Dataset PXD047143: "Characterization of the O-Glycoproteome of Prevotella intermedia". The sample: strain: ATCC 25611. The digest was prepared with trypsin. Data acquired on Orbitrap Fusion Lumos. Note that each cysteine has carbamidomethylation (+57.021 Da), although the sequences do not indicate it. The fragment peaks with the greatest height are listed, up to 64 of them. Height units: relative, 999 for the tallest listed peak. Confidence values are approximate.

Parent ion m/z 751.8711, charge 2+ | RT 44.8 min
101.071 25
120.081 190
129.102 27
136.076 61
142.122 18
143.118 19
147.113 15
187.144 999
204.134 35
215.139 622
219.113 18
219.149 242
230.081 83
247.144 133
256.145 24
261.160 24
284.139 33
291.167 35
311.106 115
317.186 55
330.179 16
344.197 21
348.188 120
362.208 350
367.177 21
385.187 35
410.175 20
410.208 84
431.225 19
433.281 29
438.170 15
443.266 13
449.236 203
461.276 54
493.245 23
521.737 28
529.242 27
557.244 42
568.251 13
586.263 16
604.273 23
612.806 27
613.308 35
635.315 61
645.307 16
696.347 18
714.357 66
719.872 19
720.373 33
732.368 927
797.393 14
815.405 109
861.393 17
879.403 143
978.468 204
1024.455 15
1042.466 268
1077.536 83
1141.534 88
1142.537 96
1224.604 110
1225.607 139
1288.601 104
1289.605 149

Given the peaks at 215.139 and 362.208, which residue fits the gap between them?
Delta = 147.069; match: phenylalanine (F) (residue mass 147.068).

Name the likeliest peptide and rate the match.
TIFVYM(+15.99)PWTGSGK (very high, 99%)

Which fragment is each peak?
imm F 120.081, y1-H2O 129.102, imm Y 136.076, y1 147.113, a2 187.144, y2 204.134, b2 215.139, int. FV-CO 219.149, int. FV 247.144, int. PW-CO 256.145, int. IF 261.160, int. PW 284.139, y3 291.167, int. YM(+15.99) 311.106, y4-H2O 330.179, b3-H2O 344.197, y4 348.188, b3 362.208, int. PWT-H2O 367.177, int. PWT 385.187, int. VYM(+15.99) 410.175, int. FVY 410.208, y5-H2O 431.225, a4 433.281, b4-H2O 443.266, y5 449.236, b4 461.276, y9^2 521.737, int. PWTGS 529.242, int. FVYM(+15.99) 557.244, int. PWTGSG 586.263, y6 635.315, y7-H2O 714.357, p-CH4SO^2 719.872, p-CH4SO^2 isotope 720.373, y7 732.368, y8-CH4SO 815.405, y8-H2O 861.393, y8 879.403, y9-CH4SO 978.468, y9-H2O 1024.455, y9 1042.466, y10-CH4SO 1077.536, y10 1141.534, y10 isotope 1142.537, y11-CH4SO 1224.604, y11-CH4SO isotope 1225.607, y11 1288.601, y11 isotope 1289.605

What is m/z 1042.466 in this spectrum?
m/z 1042.466 corresponds to y9, i.e. the last 9 residues (YMPWTGSGK), charge 1+.